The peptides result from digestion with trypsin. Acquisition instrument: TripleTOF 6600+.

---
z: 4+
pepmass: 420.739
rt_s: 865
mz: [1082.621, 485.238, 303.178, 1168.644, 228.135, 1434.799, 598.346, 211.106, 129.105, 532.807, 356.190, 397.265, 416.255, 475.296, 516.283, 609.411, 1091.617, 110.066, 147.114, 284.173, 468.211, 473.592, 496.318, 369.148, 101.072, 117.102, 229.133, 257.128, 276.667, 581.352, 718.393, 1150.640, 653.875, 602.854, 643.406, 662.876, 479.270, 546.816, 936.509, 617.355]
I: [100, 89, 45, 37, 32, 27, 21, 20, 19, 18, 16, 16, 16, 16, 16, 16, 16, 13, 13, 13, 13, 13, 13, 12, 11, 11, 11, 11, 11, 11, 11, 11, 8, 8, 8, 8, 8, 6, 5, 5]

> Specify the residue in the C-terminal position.
Lysine [K].

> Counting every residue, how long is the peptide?
14 residues.

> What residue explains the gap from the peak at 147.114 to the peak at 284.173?
Observed 137.059, residue mass 137.059, matched to histidine (H).

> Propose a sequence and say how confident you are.
VQQELDETKIVLHK
Match confidence: confident, 99%

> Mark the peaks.
immonium Q = 101.072, y1 = 147.114, b2-NH3 = 211.106, b2 = 228.135, y2 = 284.173, b3 = 356.190, b4-NH3 = 468.211, y8-H2O²⁺ = 475.296, b4 = 485.238, y4 = 496.318, y9-H2O²⁺ = 532.807, y10²⁺ = 598.346, y5 = 609.411, y11-H2O²⁺ = 653.875, y11²⁺ = 662.876, y12-NH3²⁺ = 718.393, y9 = 1082.621, y12-H2O = 1434.799

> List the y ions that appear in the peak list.
y1, y2, y4, y5, y9, y10 and y11.

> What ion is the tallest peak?
The signal at m/z 1082.621 corresponds to y9, namely the last 9 residues (DETKIVLHK), charge 1+.

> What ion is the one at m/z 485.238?
The ion b4 gives the peak at m/z 485.238; it corresponds to the first 4 residues (VQQE), charge 1+.

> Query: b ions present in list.
b2, b3 and b4.